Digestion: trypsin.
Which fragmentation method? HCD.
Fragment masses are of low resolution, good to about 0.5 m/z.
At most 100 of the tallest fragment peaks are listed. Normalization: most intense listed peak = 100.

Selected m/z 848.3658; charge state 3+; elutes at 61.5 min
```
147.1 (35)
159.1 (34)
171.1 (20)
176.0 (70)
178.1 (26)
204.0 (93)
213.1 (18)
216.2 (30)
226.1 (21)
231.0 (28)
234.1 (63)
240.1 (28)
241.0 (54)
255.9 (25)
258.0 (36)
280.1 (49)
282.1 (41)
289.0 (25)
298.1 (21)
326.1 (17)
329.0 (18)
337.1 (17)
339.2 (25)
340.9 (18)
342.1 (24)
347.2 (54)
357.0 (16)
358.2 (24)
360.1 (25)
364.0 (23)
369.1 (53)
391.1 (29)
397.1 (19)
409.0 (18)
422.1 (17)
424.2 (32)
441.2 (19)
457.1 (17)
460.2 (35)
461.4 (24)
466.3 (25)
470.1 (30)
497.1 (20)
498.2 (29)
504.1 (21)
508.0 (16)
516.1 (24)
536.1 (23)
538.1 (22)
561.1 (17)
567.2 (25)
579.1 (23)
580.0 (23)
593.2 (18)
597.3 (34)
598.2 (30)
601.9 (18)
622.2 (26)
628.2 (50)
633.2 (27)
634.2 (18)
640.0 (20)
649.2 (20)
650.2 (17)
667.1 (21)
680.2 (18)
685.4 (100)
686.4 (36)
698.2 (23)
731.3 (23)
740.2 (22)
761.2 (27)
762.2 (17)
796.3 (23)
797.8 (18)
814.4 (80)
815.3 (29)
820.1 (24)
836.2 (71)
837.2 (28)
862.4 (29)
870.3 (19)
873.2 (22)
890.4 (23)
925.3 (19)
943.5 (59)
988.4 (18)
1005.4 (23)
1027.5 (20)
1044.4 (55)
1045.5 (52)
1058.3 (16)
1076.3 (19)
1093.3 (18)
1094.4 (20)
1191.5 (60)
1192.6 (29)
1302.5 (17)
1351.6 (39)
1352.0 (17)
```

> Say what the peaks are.
y1+ = 147.1, y2+ = 234.1, y3+ = 347.2, y4+ = 460.2, y6+ = 628.2, y7+ = 685.4, y8+ = 814.4, y9+ = 943.5, y10+ = 1044.4, y11+ = 1191.5, y12+ = 1351.6, b1+ = 204.0, b2+ = 364.0, b4+ = 579.1, b6+ = 836.2, b8+ = 1093.3, y10-NH3+ = 1027.5, b4-H2O+ = 561.1, b8-NH3+ = 1076.3, a1+ = 176.0, y7+ 13C = 686.4, y8+ 13C = 815.3, b6+ 13C = 837.2, y11+ 13C = 1192.6

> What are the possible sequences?
  [Carbamyl]-C[Carbamidomethyl]C[Carbamidomethyl]QSQEQEVC[Carbamidomethyl]FTEEGPALISK	90%

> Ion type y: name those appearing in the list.
y1, y2, y3, y4, y6, y7, y8, y9, y10, y11 and y12.